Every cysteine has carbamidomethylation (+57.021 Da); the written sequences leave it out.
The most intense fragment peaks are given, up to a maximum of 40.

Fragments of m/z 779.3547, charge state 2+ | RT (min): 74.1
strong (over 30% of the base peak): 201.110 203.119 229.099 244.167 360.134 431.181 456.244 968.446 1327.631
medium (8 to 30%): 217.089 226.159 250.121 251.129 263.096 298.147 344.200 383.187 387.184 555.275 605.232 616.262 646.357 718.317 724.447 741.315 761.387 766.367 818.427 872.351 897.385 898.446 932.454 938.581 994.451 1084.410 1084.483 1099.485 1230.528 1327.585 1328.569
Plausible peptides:
1. VMPMMAMFYPDPK, 99%
Elemental formula: C71H108N14O17S4
Error: +3.1 ppm
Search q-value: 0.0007
Observed mass: 1556.695 Da
Residues the ladder does not order: V1-M2, A6-M7, F8-Y9, P10-D11, P12-K13
Fragment annotation:
ion	m/z
y2	244.17
y4	456.24
y8	968.45
a2	203.12
y9	1099.49
y6	766.37
y10	1230.53
y11	1327.59

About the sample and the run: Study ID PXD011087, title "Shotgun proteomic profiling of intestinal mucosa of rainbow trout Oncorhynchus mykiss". Organism of origin: Oncorhynchus mykiss. Sample conditions: material: posterior intestinal mucosa; treatment: mock exposure (sterile tryptic soya broth); time: 3 days post exposure; extract: FASP tryptic digest. The peptides result from digestion with trypsin. Instrument used: TripleTOF 5600.